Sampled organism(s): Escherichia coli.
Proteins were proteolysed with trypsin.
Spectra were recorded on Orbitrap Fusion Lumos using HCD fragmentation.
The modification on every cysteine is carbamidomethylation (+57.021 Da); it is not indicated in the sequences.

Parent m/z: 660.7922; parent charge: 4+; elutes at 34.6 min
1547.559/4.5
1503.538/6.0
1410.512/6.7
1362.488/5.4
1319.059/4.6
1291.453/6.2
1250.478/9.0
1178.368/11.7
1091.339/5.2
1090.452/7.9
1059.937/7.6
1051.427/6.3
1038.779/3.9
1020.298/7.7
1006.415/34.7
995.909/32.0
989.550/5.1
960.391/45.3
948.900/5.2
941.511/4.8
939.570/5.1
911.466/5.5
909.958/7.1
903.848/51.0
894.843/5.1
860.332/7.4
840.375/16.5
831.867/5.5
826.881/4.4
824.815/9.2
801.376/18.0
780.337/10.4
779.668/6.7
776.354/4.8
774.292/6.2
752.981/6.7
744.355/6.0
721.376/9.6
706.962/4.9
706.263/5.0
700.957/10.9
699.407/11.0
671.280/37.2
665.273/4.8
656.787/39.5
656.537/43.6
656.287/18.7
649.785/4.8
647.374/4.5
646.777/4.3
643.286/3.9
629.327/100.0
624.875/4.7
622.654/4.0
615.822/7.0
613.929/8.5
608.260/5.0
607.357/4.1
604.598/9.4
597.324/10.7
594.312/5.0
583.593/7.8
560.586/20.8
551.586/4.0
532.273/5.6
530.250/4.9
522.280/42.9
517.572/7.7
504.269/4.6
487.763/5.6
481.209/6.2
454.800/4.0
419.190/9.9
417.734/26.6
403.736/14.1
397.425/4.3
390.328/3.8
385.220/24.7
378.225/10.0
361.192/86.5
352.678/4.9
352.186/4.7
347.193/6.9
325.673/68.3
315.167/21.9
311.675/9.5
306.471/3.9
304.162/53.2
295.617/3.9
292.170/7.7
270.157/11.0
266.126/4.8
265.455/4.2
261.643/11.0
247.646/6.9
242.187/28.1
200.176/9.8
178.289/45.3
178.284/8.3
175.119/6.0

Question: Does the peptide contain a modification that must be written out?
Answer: Yes, the following: deamidation on N3.

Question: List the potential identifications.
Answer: RLN(deam)HQAISATHCCECGDPIDER [0.98]

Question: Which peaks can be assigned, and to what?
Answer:
629.327  y5
361.192  b6(2+)
325.673  b5(2+)
304.162  y2
903.848  y15(2+)
960.391  y16(2+)
656.537  p-NH3(4+)
522.280  b4
656.787  p-NH3(4+) 13C
671.280  b17(3+)
1006.415  b17(2+)
995.909  y17(2+)
417.734  b7(2+)
385.220  b3
315.167  y5(2+)
560.586  b14(3+)
656.287  p-H2O(4+)
801.376  y7
840.375  b14(2+)
261.643  b4(2+)
419.190  y3
721.376  b6
824.815  y13(2+)
1250.478  y10
613.929  b15(3+)
1090.452  y9
517.572  b13(3+)
1059.937  y18(2+)
860.332  y14(2+)
615.822  b11(2+)
1410.512  y11
779.668  b20(3+)
1051.427  y18-NH3(2+)
481.209  y8(2+)
774.292  y12(2+)
175.119  y1
744.355  y6
532.273  y4
487.763  b9-H2O(2+)
831.867  b14-NH3(2+)
948.900  b16(2+)
894.843  y15-H2O(2+)
706.962  y18(3+)
352.678  b6-NH3(2+)
266.126  internal HQ
352.186  b6-H2O(2+)
504.269  b4-H2O
1547.559  y12

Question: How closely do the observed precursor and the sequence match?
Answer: Calculation gives m/z 660.7892, hence an error of +4.6 ppm.

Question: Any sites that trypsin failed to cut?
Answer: 1 missed, following R1.

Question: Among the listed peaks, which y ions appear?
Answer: y1, y2, y3, y4, y5, y6, y7, y8, y9, y10, y11, y12, y13, y14, y15, y16, y17 and y18.